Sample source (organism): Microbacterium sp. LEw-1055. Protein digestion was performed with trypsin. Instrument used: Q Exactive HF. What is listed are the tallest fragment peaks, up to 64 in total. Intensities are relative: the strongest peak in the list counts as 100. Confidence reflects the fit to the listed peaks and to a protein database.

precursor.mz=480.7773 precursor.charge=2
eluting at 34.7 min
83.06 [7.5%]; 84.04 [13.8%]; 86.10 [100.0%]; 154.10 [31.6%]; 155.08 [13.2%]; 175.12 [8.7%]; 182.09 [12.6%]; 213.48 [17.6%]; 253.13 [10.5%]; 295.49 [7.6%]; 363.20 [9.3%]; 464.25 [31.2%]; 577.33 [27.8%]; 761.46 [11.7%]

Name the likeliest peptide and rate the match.
  QAALLTSTR: 0.98

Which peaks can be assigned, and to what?
immonium Q-NH3 84.04; immonium L/I 86.10; y1 175.12; b2-H2O 182.09; b3-H2O 253.13; y3 363.20; y4 464.25; y5 577.33; y7 761.46